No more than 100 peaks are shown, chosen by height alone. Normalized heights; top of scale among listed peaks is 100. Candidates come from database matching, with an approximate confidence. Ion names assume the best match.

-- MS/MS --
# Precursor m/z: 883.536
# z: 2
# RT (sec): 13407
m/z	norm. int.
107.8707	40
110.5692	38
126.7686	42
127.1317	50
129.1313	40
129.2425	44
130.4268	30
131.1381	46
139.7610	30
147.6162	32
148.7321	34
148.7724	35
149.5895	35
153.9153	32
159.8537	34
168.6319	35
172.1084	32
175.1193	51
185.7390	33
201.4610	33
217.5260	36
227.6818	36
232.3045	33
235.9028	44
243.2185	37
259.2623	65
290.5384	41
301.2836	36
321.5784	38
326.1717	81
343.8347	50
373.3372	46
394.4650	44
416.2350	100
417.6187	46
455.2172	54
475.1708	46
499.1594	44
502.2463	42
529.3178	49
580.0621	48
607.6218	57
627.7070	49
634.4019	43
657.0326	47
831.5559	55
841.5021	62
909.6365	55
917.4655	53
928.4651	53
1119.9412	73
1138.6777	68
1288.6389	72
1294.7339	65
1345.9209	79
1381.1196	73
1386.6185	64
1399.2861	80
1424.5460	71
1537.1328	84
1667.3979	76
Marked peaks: 175.1193: y(1) +R, 1138.6777: y(10), 416.2350: b(2) +(tmt)-GE, 529.3178: b(3) +L, 1294.7339: b(10), 127.1317: reporter, 129.1313: reporter, 131.1381: reporter
Best candidate: (tmt)-GELVPLDEVLALLR
Est. probability: 90%
PTMs: a TMT 6/10/11-plex tag on the N-terminus | Elemental formula: C78[13C]4H141N18[15N]O23 | Calculated monoisotopic mass: 1765.0552 Da | Bond coverage: 5 of 13 | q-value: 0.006 | Source protein: adenylate kinase (MGAL_10B065799, A0A8B6BEU5) | Order not fixed by the main ion series: G1-E2, P5-L10, A11-L13

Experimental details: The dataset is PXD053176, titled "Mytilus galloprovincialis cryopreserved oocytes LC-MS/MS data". Origin (species): Mytilus galloprovincialis. Recorded for this sample: material: oocytes; multiplexed conditions: seawater control, DMSO 1.5 M, ethylene glycol 1.5 M, each cryoprotectant with flash freezing or monitored slow freezing; fraction: 5. The protease used was trypsin. Instrument: LTQ Orbitrap Elite.